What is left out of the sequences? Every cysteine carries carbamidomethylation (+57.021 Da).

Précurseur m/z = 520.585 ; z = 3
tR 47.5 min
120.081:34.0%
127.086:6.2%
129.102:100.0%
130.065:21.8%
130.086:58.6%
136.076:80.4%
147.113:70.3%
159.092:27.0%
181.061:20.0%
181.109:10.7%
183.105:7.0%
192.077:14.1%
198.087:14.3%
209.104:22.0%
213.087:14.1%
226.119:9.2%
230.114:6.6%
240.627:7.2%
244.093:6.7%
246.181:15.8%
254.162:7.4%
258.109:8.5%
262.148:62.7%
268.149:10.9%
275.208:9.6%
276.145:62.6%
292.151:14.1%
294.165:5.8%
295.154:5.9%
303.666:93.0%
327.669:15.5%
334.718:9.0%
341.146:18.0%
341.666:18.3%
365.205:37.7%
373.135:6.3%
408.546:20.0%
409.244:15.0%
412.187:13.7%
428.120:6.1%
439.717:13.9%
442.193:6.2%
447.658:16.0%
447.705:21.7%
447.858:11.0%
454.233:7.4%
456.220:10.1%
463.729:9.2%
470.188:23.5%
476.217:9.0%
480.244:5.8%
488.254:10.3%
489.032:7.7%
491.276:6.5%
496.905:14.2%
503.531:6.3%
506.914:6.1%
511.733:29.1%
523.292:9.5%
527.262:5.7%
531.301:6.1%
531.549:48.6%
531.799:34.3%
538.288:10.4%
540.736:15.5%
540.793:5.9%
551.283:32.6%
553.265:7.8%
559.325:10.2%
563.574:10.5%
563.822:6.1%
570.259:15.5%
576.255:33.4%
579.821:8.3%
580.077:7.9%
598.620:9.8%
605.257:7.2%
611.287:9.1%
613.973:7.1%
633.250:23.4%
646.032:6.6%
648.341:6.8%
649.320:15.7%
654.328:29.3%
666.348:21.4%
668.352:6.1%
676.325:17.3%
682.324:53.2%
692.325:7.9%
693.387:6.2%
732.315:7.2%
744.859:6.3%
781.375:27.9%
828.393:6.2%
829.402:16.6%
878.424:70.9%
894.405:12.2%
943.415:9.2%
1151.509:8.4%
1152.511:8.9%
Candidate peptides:
1) AHRWMPDQEYVK (99%)
Mods: none | Share of listed intensity explained: 59% | Backbone bonds with an ion: 11 of 11 | From protein: Complex I-49kD (LOC113502730, A0A7E5WJ80) | Residues: 37-48 | Precursor neutral mass: 1558.733 Da | Termini: one end was not made by the enzyme
Annotation: 129.10 -> y1-H2O+, 136.08 -> imm. Y, 878.42 -> y7+, 147.11 -> y1+, 276.15 -> b4++, 130.09 -> y1-NH3+, 682.32 -> b5+, 365.21 -> b3+, 576.26 -> b9++, 551.28 -> b4+, 654.33 -> a5+, 511.73 -> b8++, 781.38 -> y6+, 159.09 -> imm. W, 470.19 -> int. PDQE, 633.25 -> int. PDQEY, 209.10 -> b2+, 447.71 -> b7++, 666.35 -> y5+, 341.67 -> b5++, 341.15 -> int. PDQ, 676.33 -> y10++, 246.18 -> y2+, 649.32 -> y5-NH3+, 409.24 -> y3+, 496.91 -> y11+++, 213.09 -> int. PD, 439.72 -> y7++, 894.41 -> b7+, 181.11 -> a2+, 538.29 -> y4+, 523.29 -> a4+, 611.29 -> int. HRWM, 1152.51 -> b9+ M+1, 258.11 -> int. QE, 1151.51 -> b9+, 732.32 -> int. PDQEYV, 183.11 -> b3++, 648.34 -> y5-H2O+, 244.09 -> int. DQ, 230.11 -> int. QE-CO, 373.14 -> int. DQE, 744.86 -> y11++, 294.17 -> int. HR, 480.24 -> int. HRW

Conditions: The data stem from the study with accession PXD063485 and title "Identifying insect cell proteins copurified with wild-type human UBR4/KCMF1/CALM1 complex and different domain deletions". The sample comes from Trichoplusia ni. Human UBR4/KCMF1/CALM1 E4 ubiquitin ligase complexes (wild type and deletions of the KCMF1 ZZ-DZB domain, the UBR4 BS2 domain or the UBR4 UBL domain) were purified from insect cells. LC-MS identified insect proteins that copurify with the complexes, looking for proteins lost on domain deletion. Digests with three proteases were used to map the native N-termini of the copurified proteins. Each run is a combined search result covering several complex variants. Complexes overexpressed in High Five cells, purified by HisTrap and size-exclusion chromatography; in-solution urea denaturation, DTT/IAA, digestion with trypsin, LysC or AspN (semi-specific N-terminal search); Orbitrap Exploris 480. Conditions of this sample: strain: High Five cells; material: purified recombinant human UBR4/KCMF1/CALM1 complex with copurified insect proteins; extract: HisTrap affinity and size-exclusion purification. The proteins underwent trypsin digestion. Spectra were acquired by HCD fragmentation; the instrument was Orbitrap Exploris 480.